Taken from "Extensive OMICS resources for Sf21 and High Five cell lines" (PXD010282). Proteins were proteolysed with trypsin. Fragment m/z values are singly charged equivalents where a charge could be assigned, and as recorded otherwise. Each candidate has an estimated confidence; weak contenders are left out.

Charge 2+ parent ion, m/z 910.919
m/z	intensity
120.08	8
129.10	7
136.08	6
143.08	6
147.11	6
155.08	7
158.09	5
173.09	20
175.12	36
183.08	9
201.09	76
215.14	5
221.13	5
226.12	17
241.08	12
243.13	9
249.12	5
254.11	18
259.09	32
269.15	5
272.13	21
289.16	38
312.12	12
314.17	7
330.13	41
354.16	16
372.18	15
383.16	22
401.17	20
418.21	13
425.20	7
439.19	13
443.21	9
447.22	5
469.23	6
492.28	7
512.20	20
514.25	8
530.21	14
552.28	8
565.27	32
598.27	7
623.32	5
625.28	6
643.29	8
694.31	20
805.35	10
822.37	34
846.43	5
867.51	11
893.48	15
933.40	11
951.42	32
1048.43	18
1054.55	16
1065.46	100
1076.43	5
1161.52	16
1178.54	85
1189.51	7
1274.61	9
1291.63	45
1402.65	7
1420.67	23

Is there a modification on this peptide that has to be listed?
No, nothing to report.

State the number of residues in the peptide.
It has 15 residues.

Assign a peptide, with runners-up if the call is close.
EAAEELLNEQEFENR
Confidence: 99%
Other possibilities: none found

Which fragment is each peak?
175.12 y1; 289.16 y2; 418.21 y3; 565.27 y4; 694.31 y5; 822.37 y6; 951.42 y7; 1065.46 y8; 1178.54 y9; 1291.63 y10; 1420.67 y11; 201.09 b2; 272.13 b3; 401.17 b4; 530.21 b5; 643.29 b6; 158.09 y1-NH3; 805.35 y6-NH3; 933.40 y7-H2O; 1048.43 y8-NH3; 1161.52 y9-NH3; 1274.61 y10-NH3; 1402.65 y11-H2O; 183.08 b2-H2O; 254.11 b3-H2O; 383.16 b4-H2O; 512.20 b5-H2O; 625.28 b6-H2O; 173.09 a2; 143.08 int(AA); 215.14 int(EL-CO); 241.08 int(EE-H2O); 243.13 int(EL); 259.09 int(EE); 312.12 int(AEE-H2O); 330.13 int(AEE); 354.16 int(EEL-H2O); 372.18 int(EEL); 443.21 int(AEEL); 120.08 imm F